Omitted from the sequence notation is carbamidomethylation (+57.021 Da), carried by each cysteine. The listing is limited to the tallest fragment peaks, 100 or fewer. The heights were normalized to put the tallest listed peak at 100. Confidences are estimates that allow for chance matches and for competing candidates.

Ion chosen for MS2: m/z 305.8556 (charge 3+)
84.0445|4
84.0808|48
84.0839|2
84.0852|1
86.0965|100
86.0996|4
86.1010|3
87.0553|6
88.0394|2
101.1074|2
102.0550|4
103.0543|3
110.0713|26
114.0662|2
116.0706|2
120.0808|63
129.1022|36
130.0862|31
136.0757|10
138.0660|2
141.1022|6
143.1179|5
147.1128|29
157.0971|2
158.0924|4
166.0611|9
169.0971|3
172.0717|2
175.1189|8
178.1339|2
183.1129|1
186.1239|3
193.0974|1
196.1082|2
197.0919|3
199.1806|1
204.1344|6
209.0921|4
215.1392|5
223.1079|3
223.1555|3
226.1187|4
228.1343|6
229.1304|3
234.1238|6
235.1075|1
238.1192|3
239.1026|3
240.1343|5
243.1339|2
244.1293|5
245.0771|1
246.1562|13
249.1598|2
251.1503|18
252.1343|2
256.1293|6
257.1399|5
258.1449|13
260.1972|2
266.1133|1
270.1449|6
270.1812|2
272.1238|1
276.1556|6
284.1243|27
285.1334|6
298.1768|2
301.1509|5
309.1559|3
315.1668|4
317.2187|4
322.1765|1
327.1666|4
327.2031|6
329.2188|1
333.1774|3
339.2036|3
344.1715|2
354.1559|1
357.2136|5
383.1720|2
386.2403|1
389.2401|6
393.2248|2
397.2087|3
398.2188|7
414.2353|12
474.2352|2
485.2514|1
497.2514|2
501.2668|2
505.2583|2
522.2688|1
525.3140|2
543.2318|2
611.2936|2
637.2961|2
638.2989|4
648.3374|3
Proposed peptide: KN[+0.9840]LIELGK
Confidence: firm, 99%
Elemental formula: C41H74N10O13
Calculated monoisotopic mass: 914.5437 Da
Error: +1.4 ppm
Explained intensity: 41%
Order taken from the database: K1-N2, I4-E5
Explained peaks: 84.04 -> imm E-H2O | 84.08 -> imm K-NH3 | 86.10 -> imm L/I | 101.11 -> a1 | 102.06 -> imm E | 129.10 -> y1-H2O | 130.09 -> y1-NH3 | 147.11 -> y1 | 186.12 -> y2-H2O | 204.13 -> y2 | 226.12 -> b2-H2O | 244.13 -> b2 | 317.22 -> y3 | 329.22 -> a3 | 339.20 -> b3-H2O | 357.21 -> b3

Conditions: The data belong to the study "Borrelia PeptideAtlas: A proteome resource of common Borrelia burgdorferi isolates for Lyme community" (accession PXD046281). The sample derives from Borreliella burgdorferi. Conditions of this sample: run type: fraction series; strain: B31-5A4; extract: total proteome, high pH reversed-phase fractionation; fraction: fraction 9.